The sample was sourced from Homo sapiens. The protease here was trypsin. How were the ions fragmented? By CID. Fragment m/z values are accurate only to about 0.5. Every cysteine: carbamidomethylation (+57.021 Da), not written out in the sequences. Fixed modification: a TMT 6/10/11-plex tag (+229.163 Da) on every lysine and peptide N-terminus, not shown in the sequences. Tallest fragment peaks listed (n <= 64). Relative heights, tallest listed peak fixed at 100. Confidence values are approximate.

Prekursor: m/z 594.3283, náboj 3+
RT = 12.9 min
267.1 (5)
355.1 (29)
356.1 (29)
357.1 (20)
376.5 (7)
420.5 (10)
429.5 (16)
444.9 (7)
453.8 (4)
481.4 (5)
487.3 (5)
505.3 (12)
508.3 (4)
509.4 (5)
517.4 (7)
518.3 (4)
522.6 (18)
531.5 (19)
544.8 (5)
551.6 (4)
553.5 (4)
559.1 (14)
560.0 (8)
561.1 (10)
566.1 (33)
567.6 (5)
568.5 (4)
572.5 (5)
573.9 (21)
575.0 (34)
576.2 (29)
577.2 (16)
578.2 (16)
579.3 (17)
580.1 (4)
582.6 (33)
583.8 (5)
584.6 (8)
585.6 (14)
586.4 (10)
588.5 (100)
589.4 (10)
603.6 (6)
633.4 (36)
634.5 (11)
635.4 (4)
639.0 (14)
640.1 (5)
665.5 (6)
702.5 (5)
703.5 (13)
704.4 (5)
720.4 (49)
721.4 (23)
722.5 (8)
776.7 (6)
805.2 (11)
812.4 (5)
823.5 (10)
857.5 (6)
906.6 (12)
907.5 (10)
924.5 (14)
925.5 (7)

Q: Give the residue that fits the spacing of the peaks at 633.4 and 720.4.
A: The gap comes to 87.0. The residue that fits is serine (S), residue mass 87.0.

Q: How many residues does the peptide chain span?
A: Its length is 13 residues.

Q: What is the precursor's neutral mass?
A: 1779.963 Da, obtained as 3 × (m/z − 1.00728).

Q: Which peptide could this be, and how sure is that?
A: HNIAGTTHSGAEK (very high, 99%)

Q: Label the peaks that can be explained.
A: 429.5 = y6++, 481.4 = b2, 505.3 = y2, 531.5 = b8++, 559.1 = y9++, 575.0 = b9++, 588.5 = parent-H2O+++, 633.4 = y4, 634.5 = y4 M+1, 639.0 = b11++, 665.5 = b4, 703.5 = b12++, 720.4 = y5, 721.4 = y5 M+1, 823.5 = b6, 857.5 = y6, 924.5 = b7, 925.5 = b7 M+1

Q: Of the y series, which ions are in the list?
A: y2, y4, y5, y6 and y9.

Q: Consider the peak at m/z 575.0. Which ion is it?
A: m/z 575.0: b9++, the first 9 residues (HNIAGTTHS), charge 2+.

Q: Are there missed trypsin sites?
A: Zero missed sites.

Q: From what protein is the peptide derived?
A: Tyrosine-protein phosphatase non-receptor type 12 (PTPN12, Q05209), residues 653 to 665.